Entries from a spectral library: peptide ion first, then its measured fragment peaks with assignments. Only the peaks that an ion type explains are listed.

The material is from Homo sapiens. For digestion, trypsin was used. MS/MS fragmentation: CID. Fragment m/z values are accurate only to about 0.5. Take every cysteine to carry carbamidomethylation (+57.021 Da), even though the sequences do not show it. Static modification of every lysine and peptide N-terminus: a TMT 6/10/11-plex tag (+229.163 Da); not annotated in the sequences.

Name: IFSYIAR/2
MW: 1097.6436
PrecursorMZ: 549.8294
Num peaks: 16
175.04 28 y1
229.11 19 y2-NH3
315.24 26 a1
343.19 41 b1
490.20 18 b2
522.21 14 y4
540.98 82 p-H2O²⁺
577.25 16 b3
609.22 14 y5
722.27 12 b4-H2O
740.30 66 b4
756.24 100 y6
757.29 14 y6 iso1
825.39 11 a5
853.38 67 b5
924.46 65 b6
Est. probability: 99%

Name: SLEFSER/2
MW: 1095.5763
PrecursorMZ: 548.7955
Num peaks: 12
175.10 17 y1
317.30 9 b1
430.24 16 b2
538.11 53 y4
539.92 100 p-H2O²⁺
559.29 46 b3
560.25 10 b3 iso1
667.16 11 y5
706.37 23 b4
780.33 10 y6
793.45 24 b5
922.48 43 b6
Est. probability: 99%

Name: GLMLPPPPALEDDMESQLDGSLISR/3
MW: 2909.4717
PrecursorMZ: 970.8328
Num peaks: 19
375.23 10 y3
488.11 13 y4
531.22 10 b3
575.22 7 y5
632.21 25 y6
633.23 7 y6 iso1
644.25 100 b4
645.26 31 b4 iso1
741.28 6 b5
747.24 20 y7
748.35 11 y7 iso1
860.31 14 y8
861.35 7 y8 iso1
953.29 9 b16-H2O²⁺ or b16-NH3²⁺
988.23 5 y18²⁺
1075.54 13 y10 or a9
1082.96 10 b18²⁺
1168.38 4 b20²⁺
1216.68 4 b10
Est. probability: 99%

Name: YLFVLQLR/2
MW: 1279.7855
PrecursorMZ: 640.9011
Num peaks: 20
271.10 13 y2-NH3
365.17 21 a1
393.17 62 b1
478.20 13 a2
506.22 55 b2
512.25 10 y4-NH3
529.30 21 y4
628.29 27 y5
632.07 55 p-H2O²⁺
653.27 49 b3
752.29 100 b4
753.39 11 b4 iso1
775.36 76 y6
776.42 13 y6 iso1
865.43 59 b5
866.37 9 b5 iso1
888.51 87 y7
889.58 9 y7 iso1
993.63 82 b6
1106.63 25 b7
Est. probability: 99%